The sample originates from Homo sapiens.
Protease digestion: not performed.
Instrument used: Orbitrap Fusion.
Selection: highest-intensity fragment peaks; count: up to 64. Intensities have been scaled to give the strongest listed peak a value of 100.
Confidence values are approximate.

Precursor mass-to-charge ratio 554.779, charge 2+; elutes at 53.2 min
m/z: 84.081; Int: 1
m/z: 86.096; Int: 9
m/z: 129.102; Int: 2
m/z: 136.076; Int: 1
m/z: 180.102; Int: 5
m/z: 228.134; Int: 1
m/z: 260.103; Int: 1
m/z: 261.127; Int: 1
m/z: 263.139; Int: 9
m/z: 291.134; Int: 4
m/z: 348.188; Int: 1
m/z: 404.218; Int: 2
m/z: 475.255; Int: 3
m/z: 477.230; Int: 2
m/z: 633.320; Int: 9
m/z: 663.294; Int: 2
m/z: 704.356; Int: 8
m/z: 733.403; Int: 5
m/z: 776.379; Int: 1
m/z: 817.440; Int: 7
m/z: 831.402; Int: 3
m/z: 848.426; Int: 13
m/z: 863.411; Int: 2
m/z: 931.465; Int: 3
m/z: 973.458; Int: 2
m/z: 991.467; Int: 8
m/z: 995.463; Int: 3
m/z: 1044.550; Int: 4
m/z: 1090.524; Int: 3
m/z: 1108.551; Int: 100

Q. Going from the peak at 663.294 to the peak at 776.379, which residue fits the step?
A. The residue matching the gap of 113.085 is leucine or isoleucine (L/I), residue mass 113.084.

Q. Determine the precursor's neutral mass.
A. Computed: 1107.543 Da. Method: (m/z − 1.00728) × 2.

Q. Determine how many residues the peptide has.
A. 9 residues in total.

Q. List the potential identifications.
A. LM[+15.9949]DMRLSQV 99%

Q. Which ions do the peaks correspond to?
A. 86.096 is imm L/I | 228.134 is y2-H2O | 261.127 is b2 | 663.294 is b5 | 733.403 is y6 | 776.379 is b6 | 831.402 is y7-NH3 | 848.426 is y7 | 863.411 is b7 | 931.465 is y8-CH4SO | 973.458 is b8-H2O | 991.467 is b8 | 995.463 is y8 | 1108.551 is parent

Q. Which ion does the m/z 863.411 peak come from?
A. You are looking at b7 at m/z 863.411, which corresponds to the first 7 residues (LMDMRLS), charge 1+.

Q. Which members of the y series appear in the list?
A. y6, y7 and y8.

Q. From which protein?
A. Pre-mRNA-processing factor 6 (PRPF6, O94906), residues 250 to 258.

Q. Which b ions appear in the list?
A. b2, b5, b6, b7 and b8.